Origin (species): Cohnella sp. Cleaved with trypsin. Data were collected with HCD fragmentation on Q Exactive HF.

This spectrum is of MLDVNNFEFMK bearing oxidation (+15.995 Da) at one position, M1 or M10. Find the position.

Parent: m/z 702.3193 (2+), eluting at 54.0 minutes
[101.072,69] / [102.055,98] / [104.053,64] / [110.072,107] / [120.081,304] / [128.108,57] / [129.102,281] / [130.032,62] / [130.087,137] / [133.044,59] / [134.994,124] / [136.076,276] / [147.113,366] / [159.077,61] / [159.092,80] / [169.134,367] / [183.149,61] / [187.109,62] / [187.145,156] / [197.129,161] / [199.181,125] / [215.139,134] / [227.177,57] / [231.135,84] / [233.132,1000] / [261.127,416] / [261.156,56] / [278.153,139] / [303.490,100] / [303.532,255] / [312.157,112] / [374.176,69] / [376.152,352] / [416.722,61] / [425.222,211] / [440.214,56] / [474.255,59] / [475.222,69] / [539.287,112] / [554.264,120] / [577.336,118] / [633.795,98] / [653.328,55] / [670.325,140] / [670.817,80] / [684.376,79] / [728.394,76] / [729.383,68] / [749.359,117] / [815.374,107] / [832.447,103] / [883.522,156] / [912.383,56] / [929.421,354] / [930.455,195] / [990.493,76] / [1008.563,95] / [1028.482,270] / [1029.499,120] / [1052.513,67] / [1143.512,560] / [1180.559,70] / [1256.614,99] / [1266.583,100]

With the modification on M1 there is a fit to b_2 at 261.127, y_7 at 929.421 and y_9 at 1143.512; with it on M10 there is not. The modified site is M1, giving M(+15.99)LDVNNFEFMK.

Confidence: 0.99
Ion assignments:
- 102.06: imm. E
- 104.05: imm. M
- 120.08: imm. F
- 129.10: y_1-H2O
- 130.09: y_1-NH3
- 147.11: y_1
- 197.13: b_2-CH4SO
- 233.13: a_2
- 261.13: b_2
- 278.15: y_2
- 312.16: b_3-CH4SO
- 376.15: b_3
- 425.22: y_3
- 475.22: b_4
- 554.26: y_4
- 670.33: parent-CH4SO(2+)
- 815.37: y_6
- 912.38: y_7-NH3
- 929.42: y_7
- 1028.48: y_8
- 1143.51: y_9
- 1256.61: y_10